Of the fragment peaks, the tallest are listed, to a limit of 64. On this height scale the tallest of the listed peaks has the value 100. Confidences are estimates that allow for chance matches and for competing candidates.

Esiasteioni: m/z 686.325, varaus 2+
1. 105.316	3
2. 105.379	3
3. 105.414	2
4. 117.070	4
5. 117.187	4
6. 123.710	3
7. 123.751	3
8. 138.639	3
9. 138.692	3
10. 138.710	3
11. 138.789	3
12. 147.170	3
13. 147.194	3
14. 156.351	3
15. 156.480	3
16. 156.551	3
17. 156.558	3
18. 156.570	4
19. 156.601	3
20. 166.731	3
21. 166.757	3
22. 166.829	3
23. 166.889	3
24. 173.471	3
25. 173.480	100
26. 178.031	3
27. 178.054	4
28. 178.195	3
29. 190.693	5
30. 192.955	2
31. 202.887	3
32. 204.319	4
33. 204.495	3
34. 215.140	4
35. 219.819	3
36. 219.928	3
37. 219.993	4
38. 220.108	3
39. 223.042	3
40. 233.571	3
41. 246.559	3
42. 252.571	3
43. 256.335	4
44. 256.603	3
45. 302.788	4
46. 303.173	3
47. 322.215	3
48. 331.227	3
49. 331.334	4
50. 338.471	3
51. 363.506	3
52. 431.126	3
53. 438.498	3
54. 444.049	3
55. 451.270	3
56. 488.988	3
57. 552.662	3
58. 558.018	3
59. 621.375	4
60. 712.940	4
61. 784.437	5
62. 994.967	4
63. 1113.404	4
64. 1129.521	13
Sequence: LEDDDYAVYLR
How sure: probable
Modified residues: none
Chemical formula: C61H90N14O22
Share of listed intensity explained: 9%
Bond coverage: 4 of 10
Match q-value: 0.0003
Interpreted peaks:
| m/z | ion |
|---|---|
| 215.14 | a2 |
| 451.27 | y3 |
| 621.38 | y5 |
| 784.44 | y6 |
| 1129.52 | y9 |

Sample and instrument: The sample originates from Nitratidesulfovibrio vulgaris str. Hildenborough. Digestion: trypsin. Fragmentation by HCD; spectra measured on Orbitrap Fusion.